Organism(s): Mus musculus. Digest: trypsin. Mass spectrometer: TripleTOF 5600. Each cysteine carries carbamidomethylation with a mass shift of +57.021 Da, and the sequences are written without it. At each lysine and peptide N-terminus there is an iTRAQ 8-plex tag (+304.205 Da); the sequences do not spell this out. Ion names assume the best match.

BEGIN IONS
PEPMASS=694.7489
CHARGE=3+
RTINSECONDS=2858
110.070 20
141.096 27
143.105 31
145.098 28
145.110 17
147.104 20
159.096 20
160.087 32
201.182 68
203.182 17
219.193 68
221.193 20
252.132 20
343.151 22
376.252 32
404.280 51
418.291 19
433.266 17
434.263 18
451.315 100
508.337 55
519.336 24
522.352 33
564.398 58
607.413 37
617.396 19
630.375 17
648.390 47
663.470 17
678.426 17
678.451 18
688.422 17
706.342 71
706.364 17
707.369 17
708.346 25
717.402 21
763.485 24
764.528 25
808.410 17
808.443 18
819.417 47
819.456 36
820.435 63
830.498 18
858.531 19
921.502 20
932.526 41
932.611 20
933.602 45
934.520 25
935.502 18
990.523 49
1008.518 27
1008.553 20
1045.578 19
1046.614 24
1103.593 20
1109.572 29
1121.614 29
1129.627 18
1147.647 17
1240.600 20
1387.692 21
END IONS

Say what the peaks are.
y(1) at 451.315 | y(2) at 508.337 | y(3) at 607.413 | y(4) at 678.451 | b(2) at 519.336 | b(3) at 648.390 | b(4) at 808.410 | b(5) at 921.502 | b(6) at 1008.518 | b(7) at 1121.614 | y(13)-NH3++ at 830.498 | b(3)-H2O at 630.375 | b(6)-H2O at 990.523 | b(7)-H2O at 1103.593

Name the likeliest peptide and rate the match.
TIECISLIGLAVGK
How sure: very strong
Not ruled out: none

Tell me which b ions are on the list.
b2, b3, b4, b5, b6 and b7.